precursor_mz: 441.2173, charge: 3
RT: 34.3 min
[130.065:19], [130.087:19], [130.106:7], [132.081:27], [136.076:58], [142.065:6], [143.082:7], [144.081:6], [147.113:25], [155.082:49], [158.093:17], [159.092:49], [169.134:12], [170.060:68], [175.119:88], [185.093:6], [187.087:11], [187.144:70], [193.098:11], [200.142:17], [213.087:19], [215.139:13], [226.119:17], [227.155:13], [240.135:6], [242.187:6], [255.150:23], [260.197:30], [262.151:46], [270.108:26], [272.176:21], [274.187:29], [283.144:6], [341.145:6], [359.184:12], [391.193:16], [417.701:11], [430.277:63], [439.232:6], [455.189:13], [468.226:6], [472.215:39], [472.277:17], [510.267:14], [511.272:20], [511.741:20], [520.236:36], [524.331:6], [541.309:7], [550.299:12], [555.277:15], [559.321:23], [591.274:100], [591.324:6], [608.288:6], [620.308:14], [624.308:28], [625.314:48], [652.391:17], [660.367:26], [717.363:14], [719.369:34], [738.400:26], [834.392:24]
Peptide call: WLSTDKAEESR
ID confidence: 99%
Modifications: none
Molecular formula: C56H88N16O21
Theoretical neutral mass: 1320.6310 Da
Mass error: -0.7 ppm
Matched intensity: 31%
Bonds covered: 9 of 10
Protein: Enoyl-[acyl-carrier-protein] reductase, mitochondrial (KK1_014023, A0A151SV07)
Location: 314-324
Measured neutral mass: 1320.630 Da
Order not shown by the fragments: W1-L2
Fragment assignments:
mz,ion
158.093,y1-NH3
159.092,immonium W
175.119,y1
262.151,y2
272.176,a2
391.193,y3
417.701,y7(2+)
468.226,y8(2+)
511.741,y9(2+)
520.236,y4
591.274,y5
719.369,y6
834.392,y7

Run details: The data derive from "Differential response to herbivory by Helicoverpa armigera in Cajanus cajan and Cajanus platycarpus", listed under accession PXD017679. Material from Cajanus cajan was analysed. Sample conditions: material: leaf. Digestion was done with trypsin. Note that the instrument was Q Exactive HF.